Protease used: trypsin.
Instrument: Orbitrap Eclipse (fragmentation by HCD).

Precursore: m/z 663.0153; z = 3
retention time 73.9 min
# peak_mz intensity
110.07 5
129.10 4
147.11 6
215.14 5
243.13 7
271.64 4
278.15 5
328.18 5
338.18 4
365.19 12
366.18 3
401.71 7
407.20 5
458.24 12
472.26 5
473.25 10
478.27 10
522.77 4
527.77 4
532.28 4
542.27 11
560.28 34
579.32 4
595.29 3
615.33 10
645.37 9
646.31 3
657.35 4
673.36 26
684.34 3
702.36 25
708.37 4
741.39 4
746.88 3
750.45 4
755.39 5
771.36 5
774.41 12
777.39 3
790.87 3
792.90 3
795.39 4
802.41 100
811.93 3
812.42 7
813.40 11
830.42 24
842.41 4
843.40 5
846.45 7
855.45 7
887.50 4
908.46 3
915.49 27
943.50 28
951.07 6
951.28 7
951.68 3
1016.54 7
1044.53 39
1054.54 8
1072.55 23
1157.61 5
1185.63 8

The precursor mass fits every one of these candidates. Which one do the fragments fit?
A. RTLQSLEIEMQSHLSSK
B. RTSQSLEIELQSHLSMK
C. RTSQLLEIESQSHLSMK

Pick B, RTSQSLEIELQSHLSMK. The b and y ions that match come to 2 for A, 24 for B and 13 for C.

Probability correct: 99%
Peak labels: b7 = 802.41, b9 = 1044.53, b5 = 560.28, y8 = 943.50, b8 = 915.49, b6 = 673.36, y6 = 702.36, y7 = 830.42, y9 = 1072.55, a7 = 774.41, y3 = 365.19, b5-H2O = 542.27, y7-NH3 = 813.40, y5 = 615.33, y4 = 478.27, b4 = 473.25, a6 = 645.37, y10 = 1185.63, y9-H2O = 1054.54, b7^2+ = 401.71, internal-LE = 243.13, b15-H2O^2+ = 846.45, b15^2+ = 855.45, a9 = 1016.54, y1 = 147.11, b10 = 1157.61, y8^2+ = 472.26, b6-H2O^2+ = 328.18, internal-LE-CO = 215.14, immonium H = 110.07, y7-NH3^2+ = 407.20, b13^2+ = 755.39, y2 = 278.15, b5-H2O^2+ = 271.64, b9^2+ = 522.77, a8 = 887.50, a5 = 532.28, y9-H2O^2+ = 527.77, internal-SHL = 338.18, y1-H2O = 129.10, b10^2+ = 579.32, b14^2+ = 811.93